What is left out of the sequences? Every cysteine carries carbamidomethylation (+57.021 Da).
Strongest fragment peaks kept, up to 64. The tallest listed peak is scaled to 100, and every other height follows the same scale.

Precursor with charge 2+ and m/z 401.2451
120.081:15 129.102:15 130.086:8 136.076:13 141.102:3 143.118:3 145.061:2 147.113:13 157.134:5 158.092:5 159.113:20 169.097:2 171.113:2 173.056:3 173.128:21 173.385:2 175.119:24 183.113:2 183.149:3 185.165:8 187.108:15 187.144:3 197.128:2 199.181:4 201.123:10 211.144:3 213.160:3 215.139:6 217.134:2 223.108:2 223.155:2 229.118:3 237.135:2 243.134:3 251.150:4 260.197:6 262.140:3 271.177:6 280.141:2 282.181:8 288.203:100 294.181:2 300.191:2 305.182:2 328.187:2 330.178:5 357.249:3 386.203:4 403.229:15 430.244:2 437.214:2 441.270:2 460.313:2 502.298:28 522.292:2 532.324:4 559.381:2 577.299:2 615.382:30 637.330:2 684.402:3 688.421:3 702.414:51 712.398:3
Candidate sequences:
* VSIVVER | 0.50
* VSLVDLR | 0.15
* VSLDVLR | 0.10
* something else | 0.25
Fragment ions, assuming the first: 158.09 [y(1)-NH3]; 159.11 [a(2)]; 169.10 [b(2)-H2O]; 175.12 [y(1)]; 187.11 [b(2)]; 282.18 [b(3)-H2O]; 300.19 [b(3)]; 328.19 [int. VVE]; 386.20 [y(3)-NH3]; 403.23 [y(3)]; 441.27 [int. IVVE]; 502.30 [y(4)]; 615.38 [y(5)]; 684.40 [y(6)-H2O]; 702.41 [y(6)]

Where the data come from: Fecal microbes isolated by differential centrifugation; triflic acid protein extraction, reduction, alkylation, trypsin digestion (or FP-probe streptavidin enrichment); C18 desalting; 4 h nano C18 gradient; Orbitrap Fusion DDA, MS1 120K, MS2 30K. Cleaved with trypsin. The instrument in this experiment was Orbitrap Fusion; ions were fragmented by HCD.